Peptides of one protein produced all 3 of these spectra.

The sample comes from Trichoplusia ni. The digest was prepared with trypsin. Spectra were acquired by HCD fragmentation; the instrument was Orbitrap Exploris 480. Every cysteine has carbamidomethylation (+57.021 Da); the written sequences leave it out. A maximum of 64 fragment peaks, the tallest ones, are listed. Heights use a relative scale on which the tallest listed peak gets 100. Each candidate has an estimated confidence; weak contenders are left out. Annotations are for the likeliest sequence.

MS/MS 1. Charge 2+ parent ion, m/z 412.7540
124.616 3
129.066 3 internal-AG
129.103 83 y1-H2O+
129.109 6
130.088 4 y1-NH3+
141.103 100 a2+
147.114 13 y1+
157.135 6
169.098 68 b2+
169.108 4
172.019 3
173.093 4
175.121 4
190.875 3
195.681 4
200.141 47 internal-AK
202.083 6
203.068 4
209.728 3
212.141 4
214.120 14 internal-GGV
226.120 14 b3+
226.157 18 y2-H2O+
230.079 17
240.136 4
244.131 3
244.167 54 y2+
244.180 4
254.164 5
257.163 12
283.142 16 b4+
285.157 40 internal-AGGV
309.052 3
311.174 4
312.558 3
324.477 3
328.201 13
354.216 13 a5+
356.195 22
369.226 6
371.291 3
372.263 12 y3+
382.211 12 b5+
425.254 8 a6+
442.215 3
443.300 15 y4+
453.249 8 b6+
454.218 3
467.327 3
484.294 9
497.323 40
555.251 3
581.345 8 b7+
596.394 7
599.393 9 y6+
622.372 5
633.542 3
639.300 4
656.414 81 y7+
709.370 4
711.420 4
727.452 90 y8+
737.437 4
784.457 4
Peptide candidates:
1) PAGGVAKPK | confident

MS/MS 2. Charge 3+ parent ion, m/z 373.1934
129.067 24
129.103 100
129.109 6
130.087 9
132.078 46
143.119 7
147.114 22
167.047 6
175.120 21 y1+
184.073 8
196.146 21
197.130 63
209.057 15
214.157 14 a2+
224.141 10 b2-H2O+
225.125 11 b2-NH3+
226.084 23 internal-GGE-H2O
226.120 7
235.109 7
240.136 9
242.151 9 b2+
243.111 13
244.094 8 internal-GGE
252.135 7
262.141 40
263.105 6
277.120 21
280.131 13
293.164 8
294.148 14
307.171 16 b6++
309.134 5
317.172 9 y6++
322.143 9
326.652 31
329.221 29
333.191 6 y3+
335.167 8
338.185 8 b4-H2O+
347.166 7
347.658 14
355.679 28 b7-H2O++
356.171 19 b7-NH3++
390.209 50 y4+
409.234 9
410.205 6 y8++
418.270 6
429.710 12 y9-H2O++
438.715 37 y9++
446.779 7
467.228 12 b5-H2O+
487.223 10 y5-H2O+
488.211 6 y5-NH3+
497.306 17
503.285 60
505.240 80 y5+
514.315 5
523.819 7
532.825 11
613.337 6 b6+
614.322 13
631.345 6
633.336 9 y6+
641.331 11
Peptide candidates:
1) QIGGEKN(deam)GGTR | probable

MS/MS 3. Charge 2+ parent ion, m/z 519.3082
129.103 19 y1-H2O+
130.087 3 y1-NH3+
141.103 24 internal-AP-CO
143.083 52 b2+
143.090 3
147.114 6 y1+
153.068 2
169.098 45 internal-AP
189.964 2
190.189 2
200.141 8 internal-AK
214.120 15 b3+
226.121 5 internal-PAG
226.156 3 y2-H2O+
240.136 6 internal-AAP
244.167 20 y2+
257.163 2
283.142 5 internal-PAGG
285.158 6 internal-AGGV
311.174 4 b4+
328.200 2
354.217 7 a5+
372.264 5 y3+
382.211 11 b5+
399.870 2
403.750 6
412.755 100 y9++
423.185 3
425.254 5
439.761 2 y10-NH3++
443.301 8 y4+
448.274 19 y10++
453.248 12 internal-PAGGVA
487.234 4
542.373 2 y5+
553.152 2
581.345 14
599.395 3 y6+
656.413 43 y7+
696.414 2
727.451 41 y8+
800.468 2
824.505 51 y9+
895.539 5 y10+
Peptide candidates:
1) AAAPAGGVAKPK | confident

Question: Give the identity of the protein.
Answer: Large ribosomal subunit protein eL6 (LOC113503104, A0A7E5WJ27).

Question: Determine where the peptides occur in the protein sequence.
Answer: AAAPAGGVAKPK (13-24), PAGGVAKPK (16-24), QIGGEKNGGTR (74-84).

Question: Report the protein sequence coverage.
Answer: Covered residues: 23/272 (8%).